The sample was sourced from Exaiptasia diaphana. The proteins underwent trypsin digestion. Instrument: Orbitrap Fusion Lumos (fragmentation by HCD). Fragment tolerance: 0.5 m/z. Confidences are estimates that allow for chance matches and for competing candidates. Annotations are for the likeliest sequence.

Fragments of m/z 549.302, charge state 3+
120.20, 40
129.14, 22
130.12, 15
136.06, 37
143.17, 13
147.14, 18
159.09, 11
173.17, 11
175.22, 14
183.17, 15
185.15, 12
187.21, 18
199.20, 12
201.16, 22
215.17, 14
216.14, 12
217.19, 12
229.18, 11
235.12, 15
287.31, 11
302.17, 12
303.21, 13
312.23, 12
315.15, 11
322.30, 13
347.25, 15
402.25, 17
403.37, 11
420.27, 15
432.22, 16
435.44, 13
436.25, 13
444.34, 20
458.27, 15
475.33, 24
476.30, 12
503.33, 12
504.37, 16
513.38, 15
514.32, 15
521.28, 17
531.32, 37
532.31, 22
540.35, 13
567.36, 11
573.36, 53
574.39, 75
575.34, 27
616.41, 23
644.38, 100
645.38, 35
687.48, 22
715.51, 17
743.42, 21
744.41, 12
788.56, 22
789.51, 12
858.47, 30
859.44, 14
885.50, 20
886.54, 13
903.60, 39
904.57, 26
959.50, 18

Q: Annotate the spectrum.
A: 147.14 is y1, 347.25 is y3, 475.33 is y4, 574.39 is y5, 687.48 is y6, 788.56 is y7, 903.60 is y8, 444.34 is b4, 573.36 is b5, 287.31 is b5 2+, 644.38 is b6, 743.42 is b7, 858.47 is b8, 959.50 is b9, 458.27 is y4-NH3, 616.41 is a6, 129.14 is a1 or y1-H2O, 575.34 is y5 iso1, 645.38 is b6 iso1, 744.41 is b7 iso1, 789.51 is y7 iso1, 859.44 is b8 iso1, 904.57 is y8 iso1

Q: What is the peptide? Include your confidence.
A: RGVMEAVDTIVQSLK
How sure: secure